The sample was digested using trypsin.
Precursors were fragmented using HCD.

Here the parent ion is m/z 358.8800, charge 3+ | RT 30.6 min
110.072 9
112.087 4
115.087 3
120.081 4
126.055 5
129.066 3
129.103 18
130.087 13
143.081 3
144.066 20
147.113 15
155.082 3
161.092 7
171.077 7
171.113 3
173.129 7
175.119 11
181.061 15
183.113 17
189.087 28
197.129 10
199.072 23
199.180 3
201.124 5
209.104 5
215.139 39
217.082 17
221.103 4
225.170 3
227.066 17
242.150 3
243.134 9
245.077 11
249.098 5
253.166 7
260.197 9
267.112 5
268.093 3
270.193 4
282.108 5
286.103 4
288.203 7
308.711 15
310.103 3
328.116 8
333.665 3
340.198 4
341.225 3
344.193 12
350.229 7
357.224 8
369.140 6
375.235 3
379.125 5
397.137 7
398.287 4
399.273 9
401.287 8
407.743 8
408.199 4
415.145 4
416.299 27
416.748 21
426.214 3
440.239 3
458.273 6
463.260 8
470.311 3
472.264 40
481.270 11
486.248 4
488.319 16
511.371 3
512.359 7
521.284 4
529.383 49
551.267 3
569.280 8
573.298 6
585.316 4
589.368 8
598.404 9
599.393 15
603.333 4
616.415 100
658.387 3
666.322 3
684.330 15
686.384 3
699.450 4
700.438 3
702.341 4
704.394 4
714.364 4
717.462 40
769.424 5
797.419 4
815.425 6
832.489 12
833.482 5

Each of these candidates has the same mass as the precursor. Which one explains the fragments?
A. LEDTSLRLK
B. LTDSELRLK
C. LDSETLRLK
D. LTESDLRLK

A. The counts of b and y ions that match are 12 for A, 7 for B, 6 for C and 7 for D.

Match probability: 90%
Interpreted peaks: immonium R-NH3 = 112.087; y1-H2O = 129.103; y1-NH3 = 130.087; y1 = 147.113; TS-CO internal = 161.092; TS-H2O internal = 171.077; SL-CO internal = 173.129; SL-H2O internal = 183.113; TS internal = 189.087; DT-H2O internal = 199.072; SL internal = 201.124; a2 = 215.139; DT internal = 217.082; ED-H2O internal = 227.066; b2 = 243.134; ED internal = 245.077; y2 = 260.197; LR internal = 270.193; y5++ = 308.711; y6-H2O++ = 350.229; SLR internal = 357.224; y3-H2O = 398.287; y3-NH3 = 399.273; y7-H2O++ = 407.743; y3 = 416.299; y7++ = 416.748; TSLR internal = 458.273; SLRL internal = 470.311; y8-H2O++ = 472.264; y8++ = 481.270; y4-H2O = 511.371; y4-NH3 = 512.359; y4 = 529.383; y5-H2O = 598.404; y5-NH3 = 599.393; y5 = 616.415; y6-H2O = 699.450; y6-NH3 = 700.438; y6 = 717.462; b7-H2O = 797.419; b7 = 815.425; y7 = 832.489